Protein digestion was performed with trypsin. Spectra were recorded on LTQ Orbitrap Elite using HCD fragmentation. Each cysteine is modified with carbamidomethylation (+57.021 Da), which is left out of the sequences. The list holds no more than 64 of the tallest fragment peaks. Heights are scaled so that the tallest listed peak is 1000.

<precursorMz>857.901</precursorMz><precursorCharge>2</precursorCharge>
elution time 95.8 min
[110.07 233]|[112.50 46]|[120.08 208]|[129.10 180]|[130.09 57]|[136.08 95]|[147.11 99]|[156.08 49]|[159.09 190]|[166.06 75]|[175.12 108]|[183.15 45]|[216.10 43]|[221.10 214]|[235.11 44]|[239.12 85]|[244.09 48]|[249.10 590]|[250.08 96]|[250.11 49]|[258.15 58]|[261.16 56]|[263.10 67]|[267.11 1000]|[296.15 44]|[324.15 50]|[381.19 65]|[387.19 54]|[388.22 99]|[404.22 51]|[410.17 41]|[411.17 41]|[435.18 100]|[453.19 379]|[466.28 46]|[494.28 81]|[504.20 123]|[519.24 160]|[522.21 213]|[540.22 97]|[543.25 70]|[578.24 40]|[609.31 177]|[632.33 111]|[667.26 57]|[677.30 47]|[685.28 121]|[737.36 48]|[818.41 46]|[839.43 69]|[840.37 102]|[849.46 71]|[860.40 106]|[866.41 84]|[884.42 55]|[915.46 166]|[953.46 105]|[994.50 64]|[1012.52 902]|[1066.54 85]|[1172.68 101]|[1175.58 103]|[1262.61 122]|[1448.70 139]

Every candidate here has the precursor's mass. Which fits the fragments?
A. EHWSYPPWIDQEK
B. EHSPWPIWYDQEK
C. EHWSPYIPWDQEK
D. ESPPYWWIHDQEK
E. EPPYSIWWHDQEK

Answer: A, EHWSYPPWIDQEK.

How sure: 99%
Interpreted peaks:
- H immonium, 110.07
- y1-18, 129.10
- y1-17, 130.09
- Y immonium, 136.08
- y1, 147.11
- W immonium, 159.09
- int DQ-28, 216.10
- a2, 239.12
- int DQ, 244.09
- b2-18, 249.10
- y2-18, 258.15
- b2, 267.11
- int HW-28, 296.15
- int HW, 324.15
- int PPW, 381.19
- y3-17, 387.19
- y3, 404.22
- b3-18, 435.18
- b3, 453.19
- int PPWI, 494.28
- y4, 519.24
- b4-18, 522.21
- b4, 540.22
- int PPWID, 609.31
- y5, 632.33
- b5-18, 685.28
- int PPWIDQ, 737.36
- y6, 818.41
- y7, 915.46
- y8-18, 994.50
- y8, 1012.52
- y9, 1175.58
- y10, 1262.61
- y11, 1448.70